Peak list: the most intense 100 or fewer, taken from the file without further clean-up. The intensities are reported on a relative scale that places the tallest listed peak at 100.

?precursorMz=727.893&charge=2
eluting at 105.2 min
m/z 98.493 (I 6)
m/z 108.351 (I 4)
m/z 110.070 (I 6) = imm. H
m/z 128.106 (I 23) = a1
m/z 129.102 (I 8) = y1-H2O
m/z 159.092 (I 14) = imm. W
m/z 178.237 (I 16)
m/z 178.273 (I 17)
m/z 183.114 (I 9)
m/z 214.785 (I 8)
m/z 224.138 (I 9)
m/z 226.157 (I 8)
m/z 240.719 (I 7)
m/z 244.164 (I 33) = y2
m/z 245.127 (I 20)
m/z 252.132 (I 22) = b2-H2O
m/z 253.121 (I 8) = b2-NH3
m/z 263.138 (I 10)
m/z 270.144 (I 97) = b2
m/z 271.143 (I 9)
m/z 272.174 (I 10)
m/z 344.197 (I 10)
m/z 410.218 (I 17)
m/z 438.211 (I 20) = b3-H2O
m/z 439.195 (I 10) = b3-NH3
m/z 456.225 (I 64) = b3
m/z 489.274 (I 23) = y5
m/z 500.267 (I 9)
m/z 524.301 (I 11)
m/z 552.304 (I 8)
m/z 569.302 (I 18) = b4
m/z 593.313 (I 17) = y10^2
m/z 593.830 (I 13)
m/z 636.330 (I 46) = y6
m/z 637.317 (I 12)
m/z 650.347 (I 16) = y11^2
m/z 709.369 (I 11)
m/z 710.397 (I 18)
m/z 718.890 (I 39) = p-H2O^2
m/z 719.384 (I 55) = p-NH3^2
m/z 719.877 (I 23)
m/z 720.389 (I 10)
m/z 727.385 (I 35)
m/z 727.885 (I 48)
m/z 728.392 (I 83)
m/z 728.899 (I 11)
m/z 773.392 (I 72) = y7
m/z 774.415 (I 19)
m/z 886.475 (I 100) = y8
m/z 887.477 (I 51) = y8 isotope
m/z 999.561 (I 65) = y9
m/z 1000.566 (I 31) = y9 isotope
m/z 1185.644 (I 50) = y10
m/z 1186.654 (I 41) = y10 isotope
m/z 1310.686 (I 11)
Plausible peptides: {"[+42.0106]-LNWILHFGTSPK": "65%"}

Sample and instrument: Recorded for this sample: organism: Saccharomyces cerevisiae. Digested with trypsin. The fragmentation method was HCD.